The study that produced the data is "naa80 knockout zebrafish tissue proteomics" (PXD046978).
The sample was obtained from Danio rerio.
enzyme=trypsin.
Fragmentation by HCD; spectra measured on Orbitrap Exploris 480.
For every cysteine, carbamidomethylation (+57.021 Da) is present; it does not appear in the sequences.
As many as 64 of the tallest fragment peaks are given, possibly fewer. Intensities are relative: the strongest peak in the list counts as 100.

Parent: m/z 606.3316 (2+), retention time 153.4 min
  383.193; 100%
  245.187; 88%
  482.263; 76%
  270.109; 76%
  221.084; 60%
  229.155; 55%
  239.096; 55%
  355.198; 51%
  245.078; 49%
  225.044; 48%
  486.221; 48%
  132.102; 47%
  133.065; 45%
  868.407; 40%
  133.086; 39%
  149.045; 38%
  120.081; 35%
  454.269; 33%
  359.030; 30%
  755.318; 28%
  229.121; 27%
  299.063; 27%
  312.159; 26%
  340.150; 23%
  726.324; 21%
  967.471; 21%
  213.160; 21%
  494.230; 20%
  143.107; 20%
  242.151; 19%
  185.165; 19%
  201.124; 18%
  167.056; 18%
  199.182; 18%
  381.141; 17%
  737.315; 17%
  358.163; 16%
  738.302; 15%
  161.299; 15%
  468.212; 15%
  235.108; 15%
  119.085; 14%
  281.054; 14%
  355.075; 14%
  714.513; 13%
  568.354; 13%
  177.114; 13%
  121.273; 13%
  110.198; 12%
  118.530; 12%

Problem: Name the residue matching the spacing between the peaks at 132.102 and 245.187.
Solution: Peak-to-peak difference 113.085; matches leucine or isoleucine (L/I), residue mass 113.084.

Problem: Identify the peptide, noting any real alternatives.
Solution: {"EDIQPGDIVLI": "99%"}

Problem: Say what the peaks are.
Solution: 383.193 -> internal-PGDI | 245.187 -> y2+ | 482.263 -> internal-PGDIV | 270.109 -> internal-PGD | 245.078 -> b2+ | 486.221 -> b4+ | 132.102 -> y1+ | 868.407 -> b8+ | 755.318 -> b7+ | 340.150 -> b3-H2O+ | 967.471 -> b9+ | 737.315 -> b7-H2O+ | 358.163 -> b3+ | 738.302 -> b7-NH3+ | 468.212 -> b4-H2O+